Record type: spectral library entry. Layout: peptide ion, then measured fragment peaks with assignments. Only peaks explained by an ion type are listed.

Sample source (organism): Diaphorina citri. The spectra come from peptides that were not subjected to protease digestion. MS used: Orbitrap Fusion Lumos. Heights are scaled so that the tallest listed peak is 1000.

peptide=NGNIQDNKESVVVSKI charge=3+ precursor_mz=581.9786
144.077 | 205 a2
172.072 | 672 b2
260.196 | 660 y2
269.087 | 281 b3-NH3
285.157 | 131 GNI internal
286.114 | 515 b3
315.202 | 202 VSK internal
347.228 | 1000 y3
399.198 | 177 b4
446.297 | 850 y4
545.366 | 732 y5
551.827 | 138 y10(2+)
609.341 | 206 y11(2+)
644.432 | 162 y6
664.363 | 281 y12-H2O(2+)
664.858 | 428 y12-NH3(2+)
673.375 | 321 y12(2+)
729.911 | 273 y13(2+)
730.414 | 306 y13(2+) iso1
731.473 | 261 y7
815.442 | 274 y15(2+)
860.514 | 198 y8
Match confidence: 0.99

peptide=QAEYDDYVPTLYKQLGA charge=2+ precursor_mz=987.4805
101.071 | 74 a1
102.055 | 69 imm(E)
136.076 | 443 imm(Y)
147.077 | 80 y2
172.108 | 181 a2
181.098 | 74 PT-H2O internal
182.093 | 97 b2-H2O
183.077 | 140 b2-NH3
199.108 | 93 PT internal
200.103 | 273 b2
279.098 | 112 YD internal
292.166 | 165 YK internal
294.181 | 152 PTL-H2O internal
311.136 | 145 b3-H2O
312.120 | 238 b3-NH3
312.191 | 197 PTL internal
329.146 | 367 b3
388.219 | 69 y4
394.125 | 460 YDD internal
420.224 | 71 YKQ internal
447.261 | 141 y8(2+)
475.183 | 208 b4-NH3
475.257 | 239 PTLY internal
493.194 | 74 DDYV internal
516.316 | 368 y5
523.168 | 115 EYDD internal
533.310 | 113 LYKQ internal
589.228 | 140 b5-H2O
590.209 | 192 b5-NH3
603.352 | 370 PTLYK internal
679.380 | 266 y6
704.254 | 259 b6-H2O
705.240 | 387 b6-NH3
722.265 | 91 b6
731.411 | 385 PTLYKQ internal
792.460 | 93 y7
867.318 | 202 b7-H2O
868.304 | 132 b7-NH3
885.322 | 119 b7
966.385 | 266 b8-H2O
972.562 | 96 y9-H2O
973.543 | 115 y9-NH3
990.564 | 1000 y9
1089.628 | 127 y10
Match confidence: 0.99

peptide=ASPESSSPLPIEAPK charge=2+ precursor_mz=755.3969
129.103 | 323 y1-H2O
131.082 | 43 a2
147.113 | 64 y1
159.077 | 68 b2
183.150 | 71 PL-CO internal
185.092 | 50 SP internal
199.108 | 382 PE-CO internal
211.144 | 76 PL internal
226.155 | 82 y2-H2O
227.103 | 714 PE internal
238.119 | 58 b3-H2O
244.166 | 371 y2
296.125 | 126 SPE-H2O internal
314.135 | 428 SPE internal
315.203 | 188 y3
340.187 | 110 PIE internal
385.169 | 59 b4
401.168 | 92 SPES internal
411.225 | 167 PIEA internal
444.249 | 135 y4
488.200 | 98 PESSS internal
550.324 | 56 PLPIE internal
621.364 | 153 PLPIEA internal
654.384 | 623 y6
667.355 | 171 y13-H2O(2+)
676.361 | 604 y13(2+)
864.522 | 1000 y8
951.554 | 413 y9
1038.586 | 367 y10
1125.618 | 756 y11
1236.642 | 38 y12-H2O
1254.661 | 207 y12
1351.707 | 64 y13
Match confidence: 0.99

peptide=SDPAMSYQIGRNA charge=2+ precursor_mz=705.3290
136.076 | 93 imm(Y)
141.103 | 246 PA-CO internal
169.097 | 582 PA internal
175.072 | 57 a2
203.066 | 72 b2
284.126 | 50 DPA internal
300.120 | 97 b3
343.163 | 66 a4
360.200 | 49 y3
371.156 | 249 b4
387.171 | 81 PAMS internal
417.221 | 394 y4
502.195 | 105 b5
530.307 | 239 y5
571.222 | 71 b6-H2O
595.294 | 61 y11-H2O(2+)
595.791 | 69 y11-NH3(2+)
604.299 | 317 y11(2+)
641.341 | 47 y6-NH3
658.365 | 301 y6
821.429 | 409 y7
891.439 | 71 y8-NH3
908.460 | 1000 y8
1021.486 | 38 y9-H2O
1039.502 | 706 y9
1110.540 | 363 y10
1207.589 | 157 y11
Match confidence: 0.99